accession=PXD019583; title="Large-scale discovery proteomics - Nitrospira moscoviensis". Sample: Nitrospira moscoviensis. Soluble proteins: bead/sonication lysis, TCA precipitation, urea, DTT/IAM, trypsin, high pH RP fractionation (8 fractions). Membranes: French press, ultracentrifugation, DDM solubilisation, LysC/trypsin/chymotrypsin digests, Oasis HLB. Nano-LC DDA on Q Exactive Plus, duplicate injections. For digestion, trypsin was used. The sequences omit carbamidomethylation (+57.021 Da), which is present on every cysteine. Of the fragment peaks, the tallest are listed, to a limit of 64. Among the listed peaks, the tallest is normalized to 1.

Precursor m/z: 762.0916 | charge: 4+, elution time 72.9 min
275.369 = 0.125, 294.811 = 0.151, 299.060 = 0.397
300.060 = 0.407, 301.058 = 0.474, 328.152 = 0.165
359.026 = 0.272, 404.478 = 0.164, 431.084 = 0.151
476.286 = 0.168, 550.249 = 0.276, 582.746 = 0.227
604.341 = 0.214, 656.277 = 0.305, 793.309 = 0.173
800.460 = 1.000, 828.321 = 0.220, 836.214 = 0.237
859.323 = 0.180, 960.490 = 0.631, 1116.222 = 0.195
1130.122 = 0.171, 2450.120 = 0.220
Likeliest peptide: HFGAHPLDCEFCGGCVQICPVGAITSR
Estimated confidence: highly likely, 90%
Also possible: none
Chemical formula: C129H197N39O39S4 | Calculated mass: 3044.3514 Da | Precursor mass error: -4.6 ppm | Explained intensity: 46% | Cleavages seen: 8 of 26 | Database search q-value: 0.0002 | Measured neutral mass: 3044.337 Da
Fragment ions: 476.286 = y(4), 550.249 = b(5), 582.746 = b(10)^2, 604.341 = y(6), 656.277 = b(11)^2, 793.309 = b(14)^2, 800.460 = y(8), 960.490 = y(9)